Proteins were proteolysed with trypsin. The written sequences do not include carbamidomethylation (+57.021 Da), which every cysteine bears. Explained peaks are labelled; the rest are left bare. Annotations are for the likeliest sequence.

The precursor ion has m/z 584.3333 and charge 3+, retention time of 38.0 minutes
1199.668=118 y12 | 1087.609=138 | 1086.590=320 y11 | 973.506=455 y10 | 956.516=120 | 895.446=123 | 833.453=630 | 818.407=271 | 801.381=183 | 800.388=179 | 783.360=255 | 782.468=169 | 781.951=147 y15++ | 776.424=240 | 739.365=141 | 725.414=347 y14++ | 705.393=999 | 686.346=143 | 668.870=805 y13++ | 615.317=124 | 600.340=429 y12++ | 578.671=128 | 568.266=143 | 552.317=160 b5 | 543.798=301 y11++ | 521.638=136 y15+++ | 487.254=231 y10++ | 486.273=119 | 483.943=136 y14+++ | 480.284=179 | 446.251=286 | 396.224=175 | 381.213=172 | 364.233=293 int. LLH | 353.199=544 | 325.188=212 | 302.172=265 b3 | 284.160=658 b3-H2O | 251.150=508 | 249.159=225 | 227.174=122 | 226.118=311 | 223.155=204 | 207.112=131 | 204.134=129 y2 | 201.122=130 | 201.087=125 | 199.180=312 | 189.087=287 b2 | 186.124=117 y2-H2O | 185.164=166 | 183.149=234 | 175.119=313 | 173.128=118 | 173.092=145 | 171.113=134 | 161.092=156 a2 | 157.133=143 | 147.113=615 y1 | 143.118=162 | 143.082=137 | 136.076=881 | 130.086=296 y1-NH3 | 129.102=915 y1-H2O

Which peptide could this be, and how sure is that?
STLLHLLGGVDRPTSGK
Conf.: 99%
Probably mixed in: EFKVEANVGAPQVAYK [z=3] - 381.213 [y3], 480.284 [y4], 705.393 [y6], 776.424 [y7], 818.407 [b7], 833.453 [y8]